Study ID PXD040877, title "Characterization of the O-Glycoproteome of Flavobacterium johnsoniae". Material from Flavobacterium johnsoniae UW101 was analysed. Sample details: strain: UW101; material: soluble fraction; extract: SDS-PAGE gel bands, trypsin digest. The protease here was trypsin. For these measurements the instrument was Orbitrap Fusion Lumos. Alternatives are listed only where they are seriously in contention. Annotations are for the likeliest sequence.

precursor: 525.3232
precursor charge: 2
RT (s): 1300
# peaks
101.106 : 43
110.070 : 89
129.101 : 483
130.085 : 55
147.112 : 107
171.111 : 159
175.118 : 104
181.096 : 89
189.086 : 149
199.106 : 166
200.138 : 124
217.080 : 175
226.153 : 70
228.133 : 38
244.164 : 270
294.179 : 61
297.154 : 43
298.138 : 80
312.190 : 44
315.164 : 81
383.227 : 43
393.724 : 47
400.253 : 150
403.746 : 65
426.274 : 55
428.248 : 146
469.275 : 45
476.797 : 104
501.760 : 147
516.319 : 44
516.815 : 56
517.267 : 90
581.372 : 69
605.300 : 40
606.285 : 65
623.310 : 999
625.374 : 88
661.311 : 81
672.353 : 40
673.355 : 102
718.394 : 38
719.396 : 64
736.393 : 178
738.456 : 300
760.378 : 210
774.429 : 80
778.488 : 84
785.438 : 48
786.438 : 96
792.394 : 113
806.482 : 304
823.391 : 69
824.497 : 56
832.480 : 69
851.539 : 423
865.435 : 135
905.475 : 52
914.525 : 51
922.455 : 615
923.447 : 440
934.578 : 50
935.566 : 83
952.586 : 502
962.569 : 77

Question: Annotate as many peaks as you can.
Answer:
m/z 952.59: y8
m/z 129.10: y1-H2O
m/z 851.54: y7
m/z 806.48: b7
m/z 738.46: y6
m/z 244.16: y2
m/z 199.11: b2
m/z 171.11: a2
m/z 147.11: y1
m/z 476.80: y8²⁺
m/z 181.10: b2-H2O
m/z 625.37: y5
m/z 778.49: a7
m/z 935.57: y8-NH3
m/z 226.15: y2-H2O
m/z 581.37: b5
m/z 403.75: b7²⁺
m/z 294.18: b3-H2O
m/z 516.82: p-NH3²⁺
m/z 130.09: y1-NH3
m/z 426.27: y7²⁺
m/z 934.58: y8-H2O
m/z 469.28: y4
m/z 312.19: b3
m/z 516.32: p-H2O²⁺
m/z 101.11: immonium K

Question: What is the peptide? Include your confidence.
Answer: PTILRPQPK
Certainty: secure, 99%

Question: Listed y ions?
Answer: y1, y2, y4, y5, y6, y7 and y8.

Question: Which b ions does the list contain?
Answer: b2, b3, b5 and b7.

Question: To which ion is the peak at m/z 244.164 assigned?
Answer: Peak at m/z 244.164, assigned y2: the last 2 residues (PK), charge 1+.